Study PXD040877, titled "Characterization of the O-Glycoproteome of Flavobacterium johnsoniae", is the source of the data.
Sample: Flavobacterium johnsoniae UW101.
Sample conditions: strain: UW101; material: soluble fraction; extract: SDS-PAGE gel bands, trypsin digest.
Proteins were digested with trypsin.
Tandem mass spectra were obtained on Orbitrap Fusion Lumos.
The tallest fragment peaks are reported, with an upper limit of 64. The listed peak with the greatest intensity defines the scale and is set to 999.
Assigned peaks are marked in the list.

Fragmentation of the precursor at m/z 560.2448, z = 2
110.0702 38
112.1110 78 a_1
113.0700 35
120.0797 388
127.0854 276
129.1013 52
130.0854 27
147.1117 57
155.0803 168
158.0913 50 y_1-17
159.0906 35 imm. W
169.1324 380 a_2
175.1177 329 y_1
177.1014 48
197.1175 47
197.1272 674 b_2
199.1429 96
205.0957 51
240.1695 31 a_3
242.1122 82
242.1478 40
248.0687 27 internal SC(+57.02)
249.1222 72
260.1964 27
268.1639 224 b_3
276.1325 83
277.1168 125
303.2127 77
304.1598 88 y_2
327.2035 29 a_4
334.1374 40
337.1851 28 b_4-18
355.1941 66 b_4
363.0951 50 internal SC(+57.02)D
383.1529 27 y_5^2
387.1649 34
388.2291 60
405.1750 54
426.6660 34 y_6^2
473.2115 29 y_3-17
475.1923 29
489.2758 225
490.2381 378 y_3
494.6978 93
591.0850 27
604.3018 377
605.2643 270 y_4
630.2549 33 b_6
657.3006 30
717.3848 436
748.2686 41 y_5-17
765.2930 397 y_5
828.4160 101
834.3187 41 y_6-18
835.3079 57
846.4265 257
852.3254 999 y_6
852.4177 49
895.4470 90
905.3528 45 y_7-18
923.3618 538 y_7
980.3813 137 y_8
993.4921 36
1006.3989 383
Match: (+26.02)-LGASC(+57.02)DWER (high, 85%)
Modified residues: an acetaldehyde adduct on the N-terminus and carbamidomethylation on C5 | Error: -5.8 ppm | Explained intensity: 55% | Residues whose order the peaks leave open: none